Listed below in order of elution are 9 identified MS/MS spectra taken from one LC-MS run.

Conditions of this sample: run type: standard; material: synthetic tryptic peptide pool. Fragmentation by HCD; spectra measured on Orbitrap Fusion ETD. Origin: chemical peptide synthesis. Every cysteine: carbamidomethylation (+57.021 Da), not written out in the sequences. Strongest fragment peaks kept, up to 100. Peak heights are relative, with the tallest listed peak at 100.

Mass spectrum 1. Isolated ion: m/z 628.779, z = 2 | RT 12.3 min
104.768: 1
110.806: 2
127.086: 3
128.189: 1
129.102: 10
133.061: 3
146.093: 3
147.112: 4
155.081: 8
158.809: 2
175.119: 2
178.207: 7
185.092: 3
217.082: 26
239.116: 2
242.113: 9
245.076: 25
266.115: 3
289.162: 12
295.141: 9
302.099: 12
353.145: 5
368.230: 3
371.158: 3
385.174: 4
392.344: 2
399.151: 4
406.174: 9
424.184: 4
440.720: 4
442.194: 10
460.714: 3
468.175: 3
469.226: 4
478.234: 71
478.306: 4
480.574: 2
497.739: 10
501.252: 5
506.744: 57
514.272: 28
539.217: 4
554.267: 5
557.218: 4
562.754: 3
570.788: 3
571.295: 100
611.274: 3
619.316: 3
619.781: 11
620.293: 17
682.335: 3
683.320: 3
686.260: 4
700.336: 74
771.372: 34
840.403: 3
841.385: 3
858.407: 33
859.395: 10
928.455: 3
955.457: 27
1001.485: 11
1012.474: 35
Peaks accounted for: 127.09 internal GP-CO | 133.06 y1 | 155.08 internal GP | 185.09 internal PS | 217.08 a2 | 242.11 internal GPS | 245.08 b2 | 289.16 y2 | 302.10 b3 | 371.16 a4 | 385.17 internal PSAE | 399.15 b4 | 442.19 internal PSAEG | 468.18 b5-H2O | 469.23 y9-H2O^2+ | 478.23 y9^2+ | 497.74 y10-H2O^2+ | 506.74 y10^2+ | 514.27 y4 | 554.27 y5-NH3 | 557.22 b6 | 562.75 b11^2+ | 571.30 y5 | 686.26 b7 | 700.34 y6 | 771.37 y7 | 840.40 y8-H2O | 841.39 y8-NH3 | 858.41 y8 | 955.46 y9 | 1012.47 y10
Matches:
* DEGPSAEGPQRN (secure)
Neutral mass: 1255.543 Da

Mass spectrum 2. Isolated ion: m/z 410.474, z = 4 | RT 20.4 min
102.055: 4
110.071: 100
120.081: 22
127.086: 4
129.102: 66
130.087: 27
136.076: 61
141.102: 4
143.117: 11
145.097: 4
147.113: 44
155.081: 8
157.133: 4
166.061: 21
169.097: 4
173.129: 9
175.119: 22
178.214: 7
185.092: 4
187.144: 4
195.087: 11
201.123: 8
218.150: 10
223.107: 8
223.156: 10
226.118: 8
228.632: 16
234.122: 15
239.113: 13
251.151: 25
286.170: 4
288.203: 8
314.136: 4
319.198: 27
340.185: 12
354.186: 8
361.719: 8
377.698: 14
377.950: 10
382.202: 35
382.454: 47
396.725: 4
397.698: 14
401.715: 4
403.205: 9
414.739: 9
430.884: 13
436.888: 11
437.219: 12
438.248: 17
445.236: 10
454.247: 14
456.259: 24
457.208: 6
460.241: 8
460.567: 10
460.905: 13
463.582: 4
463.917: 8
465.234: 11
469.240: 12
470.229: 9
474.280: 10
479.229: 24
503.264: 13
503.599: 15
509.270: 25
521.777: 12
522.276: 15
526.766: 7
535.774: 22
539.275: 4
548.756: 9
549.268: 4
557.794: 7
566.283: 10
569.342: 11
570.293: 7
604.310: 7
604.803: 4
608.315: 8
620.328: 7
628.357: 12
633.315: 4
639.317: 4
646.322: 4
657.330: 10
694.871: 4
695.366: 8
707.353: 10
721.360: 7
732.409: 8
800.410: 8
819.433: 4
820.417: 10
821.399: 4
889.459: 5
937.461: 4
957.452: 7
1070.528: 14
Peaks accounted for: 110.07 immonium H | 129.10 y1-H2O | 130.09 y1-NH3 | 136.08 immonium Y | 147.11 y1 | 201.12 y2-NH3 | 218.15 y2 | 223.16 a2 | 228.63 y4^2+ | 239.11 internal HT | 251.15 b2 | 319.20 y3 | 354.19 b6^2+ | 382.20 y13^4+ | 382.45 y13^4+ isotope | 401.72 b7-H2O^2+ | 438.25 y4-H2O | 445.24 b8-H2O^2+ | 454.25 b8^2+ | 456.26 y4 | 463.58 y12^3+ | 509.27 y13^3+ | 526.77 b9-H2O^2+ | 535.77 b9^2+ | 569.34 y5 | 633.32 b5-NH3 | 694.87 y12^2+ | 707.35 b6 | 732.41 y6 | 819.43 y7 | 889.46 b8-H2O | 1070.53 b9
Matches:
* IHQRN[Deamidated]GLSYLHTAK (probable)
Neutral mass: 1637.867 Da

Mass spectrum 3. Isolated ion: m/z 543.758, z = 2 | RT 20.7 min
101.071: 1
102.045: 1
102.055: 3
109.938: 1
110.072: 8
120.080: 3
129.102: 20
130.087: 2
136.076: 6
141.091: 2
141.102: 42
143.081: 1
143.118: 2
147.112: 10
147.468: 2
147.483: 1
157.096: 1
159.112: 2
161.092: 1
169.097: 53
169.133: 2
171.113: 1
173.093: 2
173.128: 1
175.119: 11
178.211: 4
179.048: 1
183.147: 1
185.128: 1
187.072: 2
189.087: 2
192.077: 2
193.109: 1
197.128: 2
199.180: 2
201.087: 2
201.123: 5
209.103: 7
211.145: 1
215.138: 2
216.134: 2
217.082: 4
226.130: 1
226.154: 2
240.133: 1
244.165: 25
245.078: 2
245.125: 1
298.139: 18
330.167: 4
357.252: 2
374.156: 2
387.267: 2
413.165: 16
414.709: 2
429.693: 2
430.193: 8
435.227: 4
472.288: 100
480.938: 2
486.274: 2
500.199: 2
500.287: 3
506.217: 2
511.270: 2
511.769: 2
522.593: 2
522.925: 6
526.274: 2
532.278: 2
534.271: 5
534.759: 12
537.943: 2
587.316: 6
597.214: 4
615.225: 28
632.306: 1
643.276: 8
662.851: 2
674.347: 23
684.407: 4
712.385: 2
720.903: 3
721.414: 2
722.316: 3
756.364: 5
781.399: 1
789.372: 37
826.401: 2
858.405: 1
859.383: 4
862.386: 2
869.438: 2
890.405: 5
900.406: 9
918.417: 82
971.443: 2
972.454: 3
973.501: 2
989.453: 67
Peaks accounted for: 102.06 immonium E | 141.10 a2 | 169.10 b2 | 173.09 internal AE-CO | 173.13 internal LS-CO | 175.12 y1 | 183.15 internal PL-CO | 201.09 internal AE | 201.12 internal LS | 211.15 internal PL | 217.08 internal ED-CO | 245.08 internal ED | 245.13 y2-NH3 | 298.14 b3 | 413.17 b4 | 472.29 y4 | 500.20 b5 | 587.32 y5 | 597.21 b6-H2O | 615.23 b6 | 674.35 y6 | 789.37 y7 | 900.41 y8-H2O | 918.42 y8 | 971.44 y9-H2O | 972.45 y9-H2O isotope | 989.45 y9
Matches:
* PAEDSDPLSR (secure)
Neutral mass: 1085.501 Da

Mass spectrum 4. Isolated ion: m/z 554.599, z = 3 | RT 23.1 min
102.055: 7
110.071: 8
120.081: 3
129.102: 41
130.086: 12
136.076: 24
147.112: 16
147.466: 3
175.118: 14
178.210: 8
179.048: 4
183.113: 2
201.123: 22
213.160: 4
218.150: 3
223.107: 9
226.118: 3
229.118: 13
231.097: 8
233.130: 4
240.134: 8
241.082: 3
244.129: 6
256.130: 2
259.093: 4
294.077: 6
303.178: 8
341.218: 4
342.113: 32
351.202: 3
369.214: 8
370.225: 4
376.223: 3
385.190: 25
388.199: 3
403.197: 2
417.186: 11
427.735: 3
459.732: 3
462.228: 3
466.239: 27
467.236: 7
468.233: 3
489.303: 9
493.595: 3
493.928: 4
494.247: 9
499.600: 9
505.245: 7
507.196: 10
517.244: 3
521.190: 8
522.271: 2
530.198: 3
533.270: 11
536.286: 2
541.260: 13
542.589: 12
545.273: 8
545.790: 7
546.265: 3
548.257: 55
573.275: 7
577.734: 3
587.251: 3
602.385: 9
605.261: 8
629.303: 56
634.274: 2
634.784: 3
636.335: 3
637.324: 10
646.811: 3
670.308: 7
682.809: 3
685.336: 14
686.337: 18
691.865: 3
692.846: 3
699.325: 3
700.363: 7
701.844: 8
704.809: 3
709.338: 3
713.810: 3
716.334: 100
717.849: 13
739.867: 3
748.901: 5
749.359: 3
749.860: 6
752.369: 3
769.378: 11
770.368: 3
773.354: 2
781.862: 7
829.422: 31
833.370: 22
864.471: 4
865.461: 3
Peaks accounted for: 102.06 a1 | 110.07 immonium H | 129.10 y1-H2O | 130.09 y1-NH3 | 147.11 y1 | 201.12 y2-NH3 | 218.15 y2 | 231.10 a2 | 241.08 b2-H2O | 259.09 b2 | 370.23 y7^2+ | 376.22 y4 | 427.74 y8^2+ | 468.23 y12^3+ | 489.30 y5 | 521.19 b8-H2O^2+ | 530.20 b8^2+ | 548.26 precursor-H2O^3+ | 573.28 y10^2+ | 577.73 b9-H2O^2+ | 602.39 y6 | 634.27 b10-H2O^2+ | 634.78 b10-H2O^2+ isotope | 637.32 y11^2+ | 692.85 y12-H2O^2+ | 701.84 y12^2+ | 713.81 b12-NH3^2+
Matches:
* EEEKMCDHLISAAK selected as M+1 (probable)
Neutral mass: 1660.775 Da (M+1 peak)

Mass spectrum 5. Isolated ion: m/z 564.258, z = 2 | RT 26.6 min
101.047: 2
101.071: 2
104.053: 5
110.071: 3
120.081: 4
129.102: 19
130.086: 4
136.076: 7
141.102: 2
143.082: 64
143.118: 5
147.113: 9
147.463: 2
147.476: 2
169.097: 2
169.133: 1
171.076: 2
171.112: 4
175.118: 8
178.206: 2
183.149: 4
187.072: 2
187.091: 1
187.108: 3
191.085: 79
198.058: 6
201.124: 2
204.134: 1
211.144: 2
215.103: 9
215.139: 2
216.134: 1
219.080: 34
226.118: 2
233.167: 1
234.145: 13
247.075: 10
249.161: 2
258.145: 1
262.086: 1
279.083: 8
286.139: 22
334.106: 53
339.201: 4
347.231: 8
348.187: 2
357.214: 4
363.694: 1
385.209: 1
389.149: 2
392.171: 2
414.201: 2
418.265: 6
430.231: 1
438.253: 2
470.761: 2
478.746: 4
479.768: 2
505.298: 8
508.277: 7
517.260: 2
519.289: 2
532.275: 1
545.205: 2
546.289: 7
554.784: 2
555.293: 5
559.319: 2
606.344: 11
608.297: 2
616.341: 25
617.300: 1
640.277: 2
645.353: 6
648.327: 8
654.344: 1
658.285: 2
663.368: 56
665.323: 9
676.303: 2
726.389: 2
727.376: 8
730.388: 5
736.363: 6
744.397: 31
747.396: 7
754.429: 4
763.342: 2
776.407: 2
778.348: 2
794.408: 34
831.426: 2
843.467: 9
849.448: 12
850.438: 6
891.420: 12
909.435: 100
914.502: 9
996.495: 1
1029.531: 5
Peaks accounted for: 104.05 immonium M | 129.10 y1-H2O | 130.09 y1-NH3 | 147.11 y1 | 191.09 a2 | 201.12 internal LS | 216.13 y2-H2O | 219.08 b2 | 234.15 y2 | 247.08 internal MD | 334.11 b3 | 347.23 y3 | 418.27 y4 | 505.30 y5 | 606.34 y6 | 645.35 y7-H2O | 663.37 y7 | 794.41 y8 | 891.42 y9-H2O | 909.44 y9
Matches:
* SMDMGTSALSK (secure)
Neutral mass: 1126.501 Da

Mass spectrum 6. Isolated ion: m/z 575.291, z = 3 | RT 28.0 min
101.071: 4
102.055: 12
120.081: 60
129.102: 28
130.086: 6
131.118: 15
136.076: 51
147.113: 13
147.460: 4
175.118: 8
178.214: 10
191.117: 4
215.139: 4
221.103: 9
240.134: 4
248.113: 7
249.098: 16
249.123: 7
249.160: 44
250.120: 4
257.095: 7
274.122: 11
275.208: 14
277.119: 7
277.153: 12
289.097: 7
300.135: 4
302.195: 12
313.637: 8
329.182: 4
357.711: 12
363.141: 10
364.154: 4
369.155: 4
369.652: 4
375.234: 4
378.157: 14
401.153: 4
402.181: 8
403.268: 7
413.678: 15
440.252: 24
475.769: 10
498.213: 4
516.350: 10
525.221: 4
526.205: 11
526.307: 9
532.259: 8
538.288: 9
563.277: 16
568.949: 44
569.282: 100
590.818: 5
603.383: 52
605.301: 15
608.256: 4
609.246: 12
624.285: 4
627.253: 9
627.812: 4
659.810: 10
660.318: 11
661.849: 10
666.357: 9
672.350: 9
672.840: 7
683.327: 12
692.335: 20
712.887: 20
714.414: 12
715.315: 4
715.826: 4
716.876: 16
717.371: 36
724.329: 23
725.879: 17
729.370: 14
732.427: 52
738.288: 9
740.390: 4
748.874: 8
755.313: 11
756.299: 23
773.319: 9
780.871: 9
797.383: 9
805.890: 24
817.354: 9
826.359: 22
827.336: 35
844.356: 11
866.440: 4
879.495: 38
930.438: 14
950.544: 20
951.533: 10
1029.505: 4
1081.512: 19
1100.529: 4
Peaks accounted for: 101.07 a1 | 102.06 immonium E | 120.08 immonium F | 129.10 y1-H2O | 130.09 y1-NH3 | 136.08 immonium Y | 147.11 y1 | 248.11 b2-H2O | 249.10 b2-NH3 | 249.12 internal FE-CO | 275.21 y2 | 277.12 internal FE | 302.20 y5^2+ | 313.64 b5-H2O^2+ | 329.18 internal SLQ | 357.71 y6-H2O^2+ | 363.14 b3-NH3 | 364.15 internal FES | 378.16 b6-H2O^2+ | 403.27 y3 | 413.68 b7-H2O^2+ | 440.25 y7^2+ | 475.77 y8^2+ | 516.35 y4 | 525.22 b4-H2O | 526.21 b4-NH3 | 568.95 precursor-H2O^3+ | 569.28 precursor-NH3^3+ | 590.82 y10^2+ | 603.38 y5 | 627.25 b5-NH3 | 672.35 y11^2+ | 714.41 y6-H2O | 715.83 b12-H2O^2+ | 729.37 y12^2+ | 732.43 y6 | 755.31 b6-H2O | 756.30 b6-NH3 | 773.32 b6 | 826.36 b7-H2O | 827.34 b7-NH3 | 844.36 b7 | 879.50 y7 | 950.54 y8 | 951.53 y8 isotope
Matches:
* QHNYTEAFESLQKK selected as M+1 (probable)
Neutral mass: 1722.851 Da (M+1 peak)

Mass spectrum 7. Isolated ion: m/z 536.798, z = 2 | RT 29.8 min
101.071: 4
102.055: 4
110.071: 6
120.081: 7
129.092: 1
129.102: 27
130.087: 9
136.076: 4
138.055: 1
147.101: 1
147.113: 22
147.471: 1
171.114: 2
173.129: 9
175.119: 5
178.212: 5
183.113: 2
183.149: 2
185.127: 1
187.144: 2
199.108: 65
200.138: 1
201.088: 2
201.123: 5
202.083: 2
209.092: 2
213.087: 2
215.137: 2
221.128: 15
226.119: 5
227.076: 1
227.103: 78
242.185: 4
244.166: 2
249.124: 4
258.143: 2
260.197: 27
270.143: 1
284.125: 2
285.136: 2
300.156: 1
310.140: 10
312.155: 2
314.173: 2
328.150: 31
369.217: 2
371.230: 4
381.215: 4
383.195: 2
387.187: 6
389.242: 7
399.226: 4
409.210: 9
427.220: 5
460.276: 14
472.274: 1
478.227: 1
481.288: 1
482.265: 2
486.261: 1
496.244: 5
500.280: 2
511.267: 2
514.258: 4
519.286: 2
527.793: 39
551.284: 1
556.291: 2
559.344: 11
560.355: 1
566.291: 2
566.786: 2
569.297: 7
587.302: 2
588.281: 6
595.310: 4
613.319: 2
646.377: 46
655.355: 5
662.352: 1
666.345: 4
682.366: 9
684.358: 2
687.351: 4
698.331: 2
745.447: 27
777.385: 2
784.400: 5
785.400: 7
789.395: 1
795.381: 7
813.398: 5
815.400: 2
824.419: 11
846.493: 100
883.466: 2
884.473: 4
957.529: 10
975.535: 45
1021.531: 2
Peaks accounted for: 102.06 immonium E | 129.10 y1-H2O | 130.09 y1-NH3 | 147.11 y1 | 171.11 internal VA | 173.13 internal TV-CO | 183.11 internal TV-H2O | 199.11 a2 | 201.09 internal AE | 201.12 internal TV | 209.09 b2-H2O | 227.10 b2 | 242.19 y2-H2O | 258.14 internal SVA | 260.20 y2 | 300.16 a3 | 310.14 b3-H2O | 314.17 internal AEL | 328.15 b3 | 371.23 y3-H2O | 387.19 internal SVAE | 389.24 y3 | 399.23 a4 | 409.21 b4-H2O | 427.22 b4 | 460.28 y4 | 496.24 b5-H2O | 527.79 precursor-H2O^2+ | 559.34 y5 | 560.36 y5 isotope | 595.31 b6-H2O | 613.32 b6 | 646.38 y6 | 666.35 b7-H2O | 684.36 b7 | 745.45 y7 | 785.40 a8 | 795.38 b8-H2O | 813.40 b8 | 846.49 y8 | 957.53 y9-H2O | 975.54 y9
Matches:
* PETVSVAELK (secure)
Neutral mass: 1071.581 Da

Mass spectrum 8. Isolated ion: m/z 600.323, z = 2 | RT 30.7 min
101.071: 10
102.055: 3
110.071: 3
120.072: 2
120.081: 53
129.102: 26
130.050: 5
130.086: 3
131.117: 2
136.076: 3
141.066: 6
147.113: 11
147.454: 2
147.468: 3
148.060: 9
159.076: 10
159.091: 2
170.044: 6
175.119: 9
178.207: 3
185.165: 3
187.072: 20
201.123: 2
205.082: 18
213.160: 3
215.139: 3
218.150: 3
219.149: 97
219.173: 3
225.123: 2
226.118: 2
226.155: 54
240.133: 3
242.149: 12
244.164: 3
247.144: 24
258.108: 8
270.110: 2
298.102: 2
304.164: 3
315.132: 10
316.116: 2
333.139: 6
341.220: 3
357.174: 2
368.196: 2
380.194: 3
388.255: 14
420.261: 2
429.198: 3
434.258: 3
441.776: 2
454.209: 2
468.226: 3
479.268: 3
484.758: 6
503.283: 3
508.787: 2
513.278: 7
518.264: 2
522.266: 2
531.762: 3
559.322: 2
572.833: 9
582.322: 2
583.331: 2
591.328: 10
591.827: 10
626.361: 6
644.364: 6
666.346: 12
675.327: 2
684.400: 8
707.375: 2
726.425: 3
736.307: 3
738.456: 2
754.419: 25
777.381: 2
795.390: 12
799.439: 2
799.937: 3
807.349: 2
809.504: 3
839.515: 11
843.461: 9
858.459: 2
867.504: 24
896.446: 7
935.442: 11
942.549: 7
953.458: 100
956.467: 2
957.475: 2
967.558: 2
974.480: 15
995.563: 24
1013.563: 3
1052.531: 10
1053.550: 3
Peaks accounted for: 101.07 immonium Q | 102.06 immonium E | 130.05 y1-H2O | 148.06 y1 | 159.08 a2 | 187.07 b2 | 205.08 y2 | 258.11 b3 | 315.13 y3-H2O | 316.12 y3-NH3 | 333.14 y3 | 357.17 b4 | 429.20 y4-NH3 | 434.26 b8^2+ | 513.28 b5 | 626.36 b6 | 726.43 a7 | 754.42 b7 | 839.52 a8 | 843.46 y7 | 867.50 b8 | 967.56 a9 | 995.56 b9 | 1013.56 y9
Matches:
* GEAVRLQLQGE (secure)
Neutral mass: 1198.631 Da

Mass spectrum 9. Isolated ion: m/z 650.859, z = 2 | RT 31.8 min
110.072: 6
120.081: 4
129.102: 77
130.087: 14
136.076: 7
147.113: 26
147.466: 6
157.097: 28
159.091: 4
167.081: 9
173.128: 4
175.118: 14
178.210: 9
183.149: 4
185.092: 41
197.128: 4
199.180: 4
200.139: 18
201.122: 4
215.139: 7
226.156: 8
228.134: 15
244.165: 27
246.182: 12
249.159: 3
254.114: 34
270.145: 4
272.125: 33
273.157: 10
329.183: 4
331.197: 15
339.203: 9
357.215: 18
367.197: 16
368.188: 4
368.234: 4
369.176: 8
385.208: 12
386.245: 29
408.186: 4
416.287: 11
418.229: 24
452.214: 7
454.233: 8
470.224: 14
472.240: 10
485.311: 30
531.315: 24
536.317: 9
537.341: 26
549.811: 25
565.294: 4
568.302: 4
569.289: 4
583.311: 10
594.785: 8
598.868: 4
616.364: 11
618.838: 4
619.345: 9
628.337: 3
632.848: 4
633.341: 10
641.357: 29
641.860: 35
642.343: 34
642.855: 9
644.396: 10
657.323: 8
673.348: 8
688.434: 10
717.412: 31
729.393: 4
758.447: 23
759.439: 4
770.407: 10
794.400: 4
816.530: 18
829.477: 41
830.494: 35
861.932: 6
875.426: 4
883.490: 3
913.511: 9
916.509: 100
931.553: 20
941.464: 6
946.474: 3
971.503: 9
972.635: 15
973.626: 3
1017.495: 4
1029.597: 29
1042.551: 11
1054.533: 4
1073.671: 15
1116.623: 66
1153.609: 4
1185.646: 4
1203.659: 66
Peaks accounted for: 129.10 y1-H2O | 130.09 y1-NH3 | 147.11 y1 | 157.10 a2 | 167.08 b2-H2O | 173.13 internal SL-CO | 185.09 b2 | 200.14 internal NI-CO | 201.12 internal SL | 226.16 y2-H2O | 228.13 internal NI | 244.17 y2 | 254.11 b3-H2O | 272.13 b3 | 331.20 y3 | 357.22 a4 | 367.20 b4-H2O | 385.21 b4 | 418.23 y4 | 454.23 b5-H2O | 472.24 b5 | 531.32 y5 | 549.81 y11-H2O^2+ | 641.86 precursor-H2O^2+ | 642.34 precursor-NH3^2+ | 642.86 precursor-NH3^2+ isotope | 644.40 y6 | 657.32 b7 | 758.45 y7 | 759.44 y7 isotope | 770.41 b8 | 829.48 y8 | 830.49 y8 isotope | 883.49 b9 | 916.51 y9 | 1029.60 y10 | 1116.62 y11 | 1185.65 y12-H2O | 1203.66 y12
Matches:
* PSSLSANIISSPK (secure)
Neutral mass: 1299.703 Da